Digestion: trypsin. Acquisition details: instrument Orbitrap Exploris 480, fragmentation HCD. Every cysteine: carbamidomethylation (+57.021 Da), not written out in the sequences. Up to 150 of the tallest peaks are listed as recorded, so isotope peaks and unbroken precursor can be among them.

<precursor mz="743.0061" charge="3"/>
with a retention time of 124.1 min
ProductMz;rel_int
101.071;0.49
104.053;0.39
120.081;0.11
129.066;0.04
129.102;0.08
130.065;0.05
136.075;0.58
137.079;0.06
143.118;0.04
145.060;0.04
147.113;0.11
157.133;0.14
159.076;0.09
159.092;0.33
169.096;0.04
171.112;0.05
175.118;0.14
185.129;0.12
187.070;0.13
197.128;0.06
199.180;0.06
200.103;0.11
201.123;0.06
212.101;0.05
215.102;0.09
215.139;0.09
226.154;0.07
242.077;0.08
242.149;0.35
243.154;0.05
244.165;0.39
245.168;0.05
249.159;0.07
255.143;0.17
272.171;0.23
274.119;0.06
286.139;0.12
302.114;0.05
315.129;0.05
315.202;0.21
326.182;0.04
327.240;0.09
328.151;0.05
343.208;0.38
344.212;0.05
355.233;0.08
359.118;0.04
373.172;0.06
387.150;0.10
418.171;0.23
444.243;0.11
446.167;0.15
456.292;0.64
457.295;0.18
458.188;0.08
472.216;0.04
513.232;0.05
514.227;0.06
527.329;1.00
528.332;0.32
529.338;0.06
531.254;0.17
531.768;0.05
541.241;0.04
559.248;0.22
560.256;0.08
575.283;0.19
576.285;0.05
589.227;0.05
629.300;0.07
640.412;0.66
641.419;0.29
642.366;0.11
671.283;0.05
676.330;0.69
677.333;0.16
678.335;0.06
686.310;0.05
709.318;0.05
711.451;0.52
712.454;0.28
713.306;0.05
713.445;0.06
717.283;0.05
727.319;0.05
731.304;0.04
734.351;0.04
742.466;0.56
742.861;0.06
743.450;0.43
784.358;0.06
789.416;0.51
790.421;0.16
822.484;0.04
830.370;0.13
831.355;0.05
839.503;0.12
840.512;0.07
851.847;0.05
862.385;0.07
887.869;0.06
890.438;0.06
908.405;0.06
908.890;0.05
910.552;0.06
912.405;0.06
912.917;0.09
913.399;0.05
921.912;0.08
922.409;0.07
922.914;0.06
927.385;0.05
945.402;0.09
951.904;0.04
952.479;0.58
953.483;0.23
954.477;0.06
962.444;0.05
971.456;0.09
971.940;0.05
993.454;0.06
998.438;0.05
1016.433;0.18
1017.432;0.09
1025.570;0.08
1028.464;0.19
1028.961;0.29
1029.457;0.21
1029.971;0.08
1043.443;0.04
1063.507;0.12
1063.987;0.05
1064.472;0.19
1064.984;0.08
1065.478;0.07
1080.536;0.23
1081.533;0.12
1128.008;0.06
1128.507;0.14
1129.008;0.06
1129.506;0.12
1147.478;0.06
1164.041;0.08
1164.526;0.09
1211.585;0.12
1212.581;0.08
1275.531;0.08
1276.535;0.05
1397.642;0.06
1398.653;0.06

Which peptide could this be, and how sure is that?
GSDWLGDVDAMQYLTMEAPK, probability 99%

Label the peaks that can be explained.
101.071 [imm. Q], 104.053 [imm. M], 129.102 [y1-H2O], 136.075 [imm. Y], 137.079 [imm. Y M+1], 145.060 [b2], 147.113 [y1], 159.092 [imm. W], 226.154 [y2-H2O], 242.077 [b3-H2O], 244.165 [y2], 245.168 [y2 M+1], 286.139 [int(LGD)], 315.202 [y3], 387.150 [int(GDVD)], 418.171 [a4], 444.243 [y4], 446.167 [b4], 472.216 [int(DWLG)], 531.254 [a5], 531.768 [y9-H2O²⁺], 541.241 [b5-H2O], 559.248 [b5], 560.256 [b5 M+1], 575.283 [y5], 576.285 [y5 M+1], 676.330 [y6], 677.333 [y6 M+1], 678.335 [y6 M+2], 731.304 [b7], 789.416 [y7], 790.421 [y7 M+1], 830.370 [b8], 927.385 [b9-H2O], 945.402 [b9], 952.479 [y8], 953.483 [y8 M+1], 1016.433 [b10], 1017.432 [b10 M+1], 1063.507 [y9-NH3], 1080.536 [y9], 1081.533 [y9 M+1], 1147.478 [b11], 1211.585 [y10], 1212.581 [y10 M+1], 1275.531 [b12], 1276.535 [b12 M+1], 1397.642 [y12], 1398.653 [y12 M+1]

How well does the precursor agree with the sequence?
The m/z calculates to 743.0064, so the error is -0.4 ppm.

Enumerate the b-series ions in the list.
b2, b4, b5, b7, b8, b9, b10, b11 and b12.

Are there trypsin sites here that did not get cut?
No site was missed.

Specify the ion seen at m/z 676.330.
Ion: y6. m/z: 676.330. Corresponds to the last 6 residues (TMEAPK), charge 1+.